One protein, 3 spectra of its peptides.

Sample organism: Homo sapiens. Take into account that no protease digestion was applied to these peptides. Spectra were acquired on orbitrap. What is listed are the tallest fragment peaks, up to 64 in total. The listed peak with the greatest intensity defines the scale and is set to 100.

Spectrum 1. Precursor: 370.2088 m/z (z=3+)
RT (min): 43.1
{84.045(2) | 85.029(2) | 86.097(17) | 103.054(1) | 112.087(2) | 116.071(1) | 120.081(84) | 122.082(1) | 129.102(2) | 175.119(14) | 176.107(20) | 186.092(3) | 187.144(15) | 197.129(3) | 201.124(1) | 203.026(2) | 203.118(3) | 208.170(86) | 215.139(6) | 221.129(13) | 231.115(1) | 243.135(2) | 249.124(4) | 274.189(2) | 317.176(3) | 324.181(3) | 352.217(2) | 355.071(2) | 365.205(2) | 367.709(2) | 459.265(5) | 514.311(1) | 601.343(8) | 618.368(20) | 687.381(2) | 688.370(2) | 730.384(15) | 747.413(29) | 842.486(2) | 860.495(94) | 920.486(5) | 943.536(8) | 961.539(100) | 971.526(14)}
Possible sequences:
#1 FTIESTRVR (very high)
Matched peaks: imm E-H2O = 84.05; imm L/I = 86.10; imm R-NH3 = 112.09; imm F = 120.08; y1 = 175.12; int(TI-CO) = 187.14; int(TI-H2O) = 197.13; int(TI) = 215.14; a2 = 221.13; b2-H2O = 231.12; int(IE) = 243.14; b2 = 249.12; y2 = 274.19; y6-H2O++ = 365.21; y4-NH3 = 514.31; y5-NH3 = 601.34; y5 = 618.37; y6-NH3 = 730.38; y6 = 747.41; y7-H2O = 842.49; y7 = 860.50; y8-H2O = 943.54; y8 = 961.54

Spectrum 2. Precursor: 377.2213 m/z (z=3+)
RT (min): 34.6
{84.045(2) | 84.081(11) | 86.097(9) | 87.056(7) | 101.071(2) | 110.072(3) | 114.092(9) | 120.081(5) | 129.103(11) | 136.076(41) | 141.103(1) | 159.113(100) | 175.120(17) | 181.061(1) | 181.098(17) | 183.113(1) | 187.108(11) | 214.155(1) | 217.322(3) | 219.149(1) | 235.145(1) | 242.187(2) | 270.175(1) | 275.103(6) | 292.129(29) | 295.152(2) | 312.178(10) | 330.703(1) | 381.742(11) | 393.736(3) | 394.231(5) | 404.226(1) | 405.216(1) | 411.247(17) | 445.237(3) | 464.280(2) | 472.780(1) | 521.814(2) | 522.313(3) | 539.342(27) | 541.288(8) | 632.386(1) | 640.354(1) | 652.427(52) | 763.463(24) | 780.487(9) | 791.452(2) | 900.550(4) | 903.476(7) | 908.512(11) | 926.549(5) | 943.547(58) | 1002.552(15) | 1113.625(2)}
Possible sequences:
#1 SVYQIKVHR (very high)
Matched peaks: imm Q-NH3 = 84.05; imm K-NH3 = 84.08; imm L/I = 86.10; imm Q = 101.07; imm H = 110.07; imm Y = 136.08; a2 = 159.11; y1 = 175.12; b2 = 187.11; int(IK) = 242.19; y4++ = 270.18; int(YQ) = 292.13; y2-NH3 = 295.15; y2 = 312.18; int(YQI) = 405.22; y3 = 411.25; y8++ = 521.81; y4-NH3 = 522.31; y4 = 539.34; y5 = 652.43; y6-NH3 = 763.46; y6 = 780.49; y7 = 943.55

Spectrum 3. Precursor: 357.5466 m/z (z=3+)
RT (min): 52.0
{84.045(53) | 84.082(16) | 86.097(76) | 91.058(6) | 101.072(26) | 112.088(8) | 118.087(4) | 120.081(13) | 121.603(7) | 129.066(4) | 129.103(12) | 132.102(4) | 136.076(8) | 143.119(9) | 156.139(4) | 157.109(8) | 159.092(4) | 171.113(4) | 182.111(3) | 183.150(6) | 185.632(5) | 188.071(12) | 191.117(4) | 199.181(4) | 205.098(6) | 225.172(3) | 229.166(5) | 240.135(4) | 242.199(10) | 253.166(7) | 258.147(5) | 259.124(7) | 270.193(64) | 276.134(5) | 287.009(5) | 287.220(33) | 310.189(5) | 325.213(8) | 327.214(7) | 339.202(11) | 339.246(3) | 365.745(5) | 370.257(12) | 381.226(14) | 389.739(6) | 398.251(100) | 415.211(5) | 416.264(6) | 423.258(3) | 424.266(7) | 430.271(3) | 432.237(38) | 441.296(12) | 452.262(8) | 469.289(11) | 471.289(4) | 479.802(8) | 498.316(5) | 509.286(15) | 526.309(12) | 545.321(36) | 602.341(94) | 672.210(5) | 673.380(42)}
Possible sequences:
#1 RLQAGLRAW (very high)
Matched peaks: imm Q-NH3 = 84.05; imm L/I = 86.10; imm Q = 101.07; imm R-NH3 = 112.09; int(AG) = 129.07; int(GL-CO) = 143.12; imm W = 159.09; int(GL) = 171.11; b3-NH3++ = 191.12; y1 = 205.10; a2 = 242.20; b2-NH3 = 253.17; b2 = 270.19; y2 = 276.13; int(GLR) = 327.21; a3 = 370.26; b3-NH3 = 381.23; b7-NH3++ = 389.74; b3 = 398.25; y3-NH3 = 415.21; y3 = 432.24; a4 = 441.30; b4-NH3 = 452.26; b4 = 469.29; a5 = 498.32; b5-NH3 = 509.29; b5 = 526.31; y4 = 545.32; y5 = 602.34; y6 = 673.38

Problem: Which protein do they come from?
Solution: Cytoplasmic dynein 1 heavy chain 1 (DYNC1H1, Q14204).